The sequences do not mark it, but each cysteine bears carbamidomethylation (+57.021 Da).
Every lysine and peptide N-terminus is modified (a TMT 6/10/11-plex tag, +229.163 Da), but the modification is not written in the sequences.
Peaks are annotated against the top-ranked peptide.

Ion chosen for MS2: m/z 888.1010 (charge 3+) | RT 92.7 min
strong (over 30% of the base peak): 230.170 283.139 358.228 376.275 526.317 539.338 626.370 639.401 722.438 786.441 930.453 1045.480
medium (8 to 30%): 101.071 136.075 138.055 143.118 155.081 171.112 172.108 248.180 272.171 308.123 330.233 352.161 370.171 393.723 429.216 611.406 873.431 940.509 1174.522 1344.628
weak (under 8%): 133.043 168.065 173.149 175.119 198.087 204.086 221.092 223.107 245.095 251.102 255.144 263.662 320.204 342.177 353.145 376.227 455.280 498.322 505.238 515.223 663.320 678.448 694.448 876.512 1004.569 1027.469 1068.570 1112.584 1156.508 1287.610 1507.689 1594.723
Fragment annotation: b5 at 786.441; b4 at 639.401; b1 at 358.228; y1 at 376.275; internal PGQ at 283.139; b5-64 at 722.438; y6 at 930.453; b3 at 526.317; whole tag at 230.170; y3 at 626.370; y2 at 539.338; y7 at 1045.480; y8 at 1174.522; y10 at 1344.628; imm Y at 136.075; a4 at 611.406; y5 at 873.431; internal PGQS at 370.171; internal PG at 155.081; internal PAIM[Oxidation] at 429.216; imm Q at 101.071; a1 at 330.233; internal SYG at 308.123; internal GL-28 at 143.118; internal GL at 171.112; b7 at 940.509; y8-18 at 1156.508; a3 at 498.322; imm C(cam) at 133.043; internal SY-28 at 223.107; y9 at 1287.610; b8 at 1068.570; b8-64 at 1004.569; y11 at 1507.689; b7-64 at 876.512; internal M[Oxidation]P at 245.095; y12 at 1594.723; internal SY at 251.102; y7-18 at 1027.469; internal YG at 221.092; b2 at 455.280
Top hit: QPAIM[Oxidation]PGQSYGLEDGSCSYK - 99%
Elemental formula: C109[13C]8H182N26[15N]2O38S2 | Monoisotopic mass: 2661.2820 Da | Mass error: -0.3 ppm | Intensity explained: 83% | Cleavages seen: 17 of 19 | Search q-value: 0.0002 | Protein match: Heterogeneous nuclear ribonucleoprotein L (Hnrnpl, Q8R081) | Species: Mus musculus | Order not shown by the fragments: P6-G7, S16-C17

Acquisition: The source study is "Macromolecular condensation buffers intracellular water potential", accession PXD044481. Derived from Mus musculus. Sample conditions: material: primary lung fibroblasts; tmt channels: control, hypoosmotic, hyperosmotic, low temperature, high temperature (duplicates) mixed in one run. The proteins were cleaved with trypsin. Instrument: Q Exactive; fragmentation: HCD.